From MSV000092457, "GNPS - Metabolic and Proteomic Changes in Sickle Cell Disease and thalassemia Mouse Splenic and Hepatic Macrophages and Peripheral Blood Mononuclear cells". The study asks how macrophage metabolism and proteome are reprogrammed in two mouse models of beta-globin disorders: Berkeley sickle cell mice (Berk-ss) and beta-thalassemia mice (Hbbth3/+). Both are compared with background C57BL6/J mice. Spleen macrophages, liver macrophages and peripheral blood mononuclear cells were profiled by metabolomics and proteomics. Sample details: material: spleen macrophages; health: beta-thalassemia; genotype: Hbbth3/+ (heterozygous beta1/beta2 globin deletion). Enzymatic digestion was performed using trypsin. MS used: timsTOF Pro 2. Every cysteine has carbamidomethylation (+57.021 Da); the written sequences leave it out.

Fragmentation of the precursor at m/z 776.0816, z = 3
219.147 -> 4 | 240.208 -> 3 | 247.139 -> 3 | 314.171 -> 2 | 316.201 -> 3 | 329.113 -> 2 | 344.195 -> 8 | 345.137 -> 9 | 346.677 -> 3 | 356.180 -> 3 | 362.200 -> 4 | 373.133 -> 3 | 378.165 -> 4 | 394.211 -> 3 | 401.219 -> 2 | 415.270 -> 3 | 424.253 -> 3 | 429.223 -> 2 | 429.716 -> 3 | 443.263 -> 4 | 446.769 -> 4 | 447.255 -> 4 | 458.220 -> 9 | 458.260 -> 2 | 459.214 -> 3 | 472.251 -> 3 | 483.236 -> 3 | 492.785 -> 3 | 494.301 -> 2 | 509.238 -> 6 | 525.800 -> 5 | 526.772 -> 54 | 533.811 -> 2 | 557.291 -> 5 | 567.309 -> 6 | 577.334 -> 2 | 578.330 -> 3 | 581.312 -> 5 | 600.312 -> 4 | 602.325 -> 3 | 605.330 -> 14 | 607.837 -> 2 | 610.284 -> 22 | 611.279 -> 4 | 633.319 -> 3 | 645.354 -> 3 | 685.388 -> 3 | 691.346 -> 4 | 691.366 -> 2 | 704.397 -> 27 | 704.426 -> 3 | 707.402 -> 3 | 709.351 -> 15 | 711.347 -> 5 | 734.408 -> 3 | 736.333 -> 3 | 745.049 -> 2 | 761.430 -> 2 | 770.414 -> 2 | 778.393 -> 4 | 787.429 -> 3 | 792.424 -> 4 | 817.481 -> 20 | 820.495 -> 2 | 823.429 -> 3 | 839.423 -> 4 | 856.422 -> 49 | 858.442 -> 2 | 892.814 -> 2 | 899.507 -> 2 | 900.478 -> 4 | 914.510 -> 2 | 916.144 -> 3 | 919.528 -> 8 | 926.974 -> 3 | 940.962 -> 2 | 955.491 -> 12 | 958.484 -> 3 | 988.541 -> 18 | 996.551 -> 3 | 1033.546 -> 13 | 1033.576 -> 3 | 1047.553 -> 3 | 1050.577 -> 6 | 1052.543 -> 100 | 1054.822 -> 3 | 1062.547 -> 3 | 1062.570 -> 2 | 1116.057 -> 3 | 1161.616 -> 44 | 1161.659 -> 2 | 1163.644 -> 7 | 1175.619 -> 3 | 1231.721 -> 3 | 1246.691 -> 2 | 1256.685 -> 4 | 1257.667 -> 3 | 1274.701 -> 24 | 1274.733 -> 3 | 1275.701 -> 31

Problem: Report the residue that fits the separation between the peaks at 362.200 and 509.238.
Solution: Observed difference: 147.038. Matching residue: methionine (M) with oxidation. Residue mass: 147.035.

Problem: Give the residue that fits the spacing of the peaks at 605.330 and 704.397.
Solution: Gap: 99.067 | Match: valine (V) | Residue mass: 99.068

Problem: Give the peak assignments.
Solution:
362.200  y3 +SQK
509.238  y4 +M(+15.99)
610.284  y5 +T
709.351  y6 +V
856.422  y7 +F
955.491  y8 +V
1052.543  y9 +P
526.772  y9++
605.330  b5
704.397  b6 +V
817.481  b7 +I
1033.546  b9 +TD
1161.616  b10 +Q
581.312  b10++
1274.701  b11 +I
344.195  y3-H2O
645.354  y6-CH4SO
691.346  y6-H2O
792.424  y7-CH4SO
988.541  y9-CH4SO
424.253  b4-H2O
1256.685  b11-H2O
1257.667  b11-NH3
577.334  a5
770.414  precursor-NH3+++
378.165  internal DVY
443.263  internal PVFV
1275.701  b11 isotope

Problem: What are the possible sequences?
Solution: VKDVYVITDQIPVFVTM(+15.99)SQK, 99%